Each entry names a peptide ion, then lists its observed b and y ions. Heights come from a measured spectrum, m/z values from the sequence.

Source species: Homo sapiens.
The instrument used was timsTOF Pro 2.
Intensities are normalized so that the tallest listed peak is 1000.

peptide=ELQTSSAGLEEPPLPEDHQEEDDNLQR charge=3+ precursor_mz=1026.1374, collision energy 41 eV
{1180.54, 1000} y_20²⁺;
{1353.61, 731} y_24²⁺;
{371.19, 694} b_3;
{1259.57, 676} y_22²⁺;
{1303.09, 667} y_23²⁺;
{966.44, 621} y_16²⁺;
{1152.02, 593} y_19²⁺;
{530.30, 574} y_4;
{1146.50, 444} y_9;
{887.45, 407} b_9;
{1095.48, 315} y_18²⁺;
{812.85, 93} y_13²⁺

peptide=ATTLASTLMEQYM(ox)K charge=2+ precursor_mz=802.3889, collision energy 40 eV
{958.44, 1000} y_7;
{387.22, 526} b_4;
{274.14, 401} b_3;
{458.26, 396} b_5;
{845.35, 323} y_6;
{457.21, 312} y_3;
{1146.52, 219} y_9;
{1217.55, 177} y_10;
{1059.48, 141} y_8

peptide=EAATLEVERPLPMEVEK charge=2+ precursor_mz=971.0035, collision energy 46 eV
{732.36, 1000} y_6;
{375.22, 871} y_3;
{486.26, 750} b_5;
{373.17, 715} b_4;
{615.30, 629} b_6;
{999.51, 604} b_9;
{843.41, 586} b_8;
{1669.88, 517} y_14;
{635.31, 491} y_5;
{504.27, 466} y_4;
{942.50, 457} y_8;
{1227.64, 457} y_10;
{1326.71, 396} y_11;
{1209.65, 388} b_11;
{1455.75, 388} y_12;
{1098.60, 259} y_9;
{1566.78, 207} b_14

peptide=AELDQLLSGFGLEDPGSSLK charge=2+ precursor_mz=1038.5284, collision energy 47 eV
{783.42, 1000} b_7;
{1074.55, 857} b_10;
{670.34, 671} b_6;
{588.34, 643} y_6;
{927.48, 643} b_9;
{557.26, 628} b_5;
{1293.63, 628} y_13;
{1002.51, 600} y_10

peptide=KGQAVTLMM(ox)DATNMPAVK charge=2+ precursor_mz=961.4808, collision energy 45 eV
{414.27, 1000} y_4;
{946.47, 855} y_9;
{484.29, 844} b_5;
{976.50, 745} b_9;
{1224.54, 444} y_11;
{698.42, 333} b_7

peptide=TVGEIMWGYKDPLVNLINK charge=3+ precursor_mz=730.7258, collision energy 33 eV
{995.53, 1000} y_17²⁺;
{902.49, 300} y_15²⁺;
{845.95, 277} y_14²⁺;
{910.57, 212} y_8;
{780.43, 195} y_13²⁺;
{687.39, 175} y_12²⁺;
{261.16, 163} y_2;
{513.30, 159} y_9²⁺;
{601.37, 154} y_5;
{455.79, 144} y_8²⁺;
{689.33, 144} b_12²⁺;
{967.02, 141} y_16²⁺;
{1045.06, 140} y_18²⁺;
{258.14, 133} b_3;
{374.24, 130} y_3;
{500.27, 128} b_5;
{640.80, 127} b_11²⁺;
{795.41, 101} b_14²⁺;
{631.31, 100} b_6;
{1025.60, 94} y_9;
{1589.80, 89} b_14;
{201.12, 84} b_2;
{1153.69, 79} y_10;
{817.39, 78} b_7;
{874.41, 78} b_8;
{700.44, 71} y_6;
{1165.57, 66} b_10;
{1037.48, 62} b_9;
{1373.78, 61} y_12;
{387.19, 55} b_4;
{1559.86, 13} y_13